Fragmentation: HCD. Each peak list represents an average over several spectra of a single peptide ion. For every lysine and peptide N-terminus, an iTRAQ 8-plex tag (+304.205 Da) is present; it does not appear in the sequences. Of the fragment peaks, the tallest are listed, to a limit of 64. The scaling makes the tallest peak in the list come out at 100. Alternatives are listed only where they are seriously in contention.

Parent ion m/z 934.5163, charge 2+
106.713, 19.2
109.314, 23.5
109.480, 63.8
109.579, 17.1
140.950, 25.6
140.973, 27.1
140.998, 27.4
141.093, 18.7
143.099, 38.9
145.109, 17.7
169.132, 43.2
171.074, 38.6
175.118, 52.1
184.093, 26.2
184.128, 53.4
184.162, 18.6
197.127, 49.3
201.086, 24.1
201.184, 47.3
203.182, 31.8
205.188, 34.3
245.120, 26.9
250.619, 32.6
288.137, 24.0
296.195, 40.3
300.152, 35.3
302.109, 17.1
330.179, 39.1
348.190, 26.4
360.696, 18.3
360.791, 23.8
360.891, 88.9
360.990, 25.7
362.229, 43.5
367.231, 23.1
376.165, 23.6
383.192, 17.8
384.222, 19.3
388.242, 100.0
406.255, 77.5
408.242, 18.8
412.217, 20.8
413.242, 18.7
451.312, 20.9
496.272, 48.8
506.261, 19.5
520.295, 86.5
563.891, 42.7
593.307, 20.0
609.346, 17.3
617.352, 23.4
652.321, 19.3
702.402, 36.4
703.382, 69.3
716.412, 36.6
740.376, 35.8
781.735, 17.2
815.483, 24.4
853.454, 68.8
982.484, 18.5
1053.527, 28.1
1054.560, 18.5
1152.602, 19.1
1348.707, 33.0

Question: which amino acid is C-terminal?
R, that is, arginine.

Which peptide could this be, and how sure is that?
TNPVVAEIFSLMSR
How sure: almost certain
Other contenders: nothing close

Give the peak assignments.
{"175.12": "y1", "245.12": "y2-NH3", "296.20": "int PVV", "300.15": "int VAE", "330.18": "int IFS-H2O", "348.19": "int IFS", "367.23": "int PVVA", "376.17": "y3-NH3", "406.26": "b1", "496.27": "int PVVAE", "506.26": "y4", "520.30": "b2", "593.31": "y5", "609.35": "int PVVAEI", "617.35": "b3", "716.41": "b4", "740.38": "y6", "815.48": "b5", "853.45": "y7", "982.48": "y8", "1053.53": "y9", "1152.60": "y10", "1348.71": "y12"}

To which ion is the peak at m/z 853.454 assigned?
m/z 853.454 is y7: the last 7 residues (IFSLMSR), charge 1+.

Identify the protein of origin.
Magnesium-protoporphyrin IX monomethyl ester [oxidative] cyclase, chloroplastic (CRD1, Q9M591), residues 160 to 173.

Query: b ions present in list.
b1, b2, b3, b4 and b5.